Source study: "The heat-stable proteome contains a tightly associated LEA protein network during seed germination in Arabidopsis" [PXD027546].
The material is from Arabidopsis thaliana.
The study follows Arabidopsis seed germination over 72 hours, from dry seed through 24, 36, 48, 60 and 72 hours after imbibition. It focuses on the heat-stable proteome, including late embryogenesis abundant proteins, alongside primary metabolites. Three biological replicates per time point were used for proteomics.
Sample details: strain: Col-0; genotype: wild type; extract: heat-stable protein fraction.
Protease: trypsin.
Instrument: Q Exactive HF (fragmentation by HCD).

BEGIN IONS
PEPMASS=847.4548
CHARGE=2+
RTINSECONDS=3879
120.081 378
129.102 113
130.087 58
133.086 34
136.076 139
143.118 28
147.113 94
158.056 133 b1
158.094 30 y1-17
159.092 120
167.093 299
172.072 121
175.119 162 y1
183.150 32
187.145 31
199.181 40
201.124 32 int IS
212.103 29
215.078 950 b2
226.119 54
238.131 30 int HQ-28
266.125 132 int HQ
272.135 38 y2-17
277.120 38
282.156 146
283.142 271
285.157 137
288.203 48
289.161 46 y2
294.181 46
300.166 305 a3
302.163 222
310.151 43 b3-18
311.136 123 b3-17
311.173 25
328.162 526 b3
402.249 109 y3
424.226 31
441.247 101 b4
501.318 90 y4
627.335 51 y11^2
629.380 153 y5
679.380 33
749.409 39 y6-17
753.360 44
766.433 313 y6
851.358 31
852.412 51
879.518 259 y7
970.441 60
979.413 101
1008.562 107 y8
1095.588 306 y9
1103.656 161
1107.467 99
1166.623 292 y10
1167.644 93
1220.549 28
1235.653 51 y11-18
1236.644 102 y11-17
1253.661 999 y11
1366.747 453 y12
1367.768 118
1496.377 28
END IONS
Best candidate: (carb)-NGLISASELHQVLNR
Posterior probability: 0.85
Mods: carbamylation on the N-terminus | Formula: C71H120N24O24 | Bond coverage: 14 of 14 | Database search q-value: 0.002 | Order not shown by the fragments: none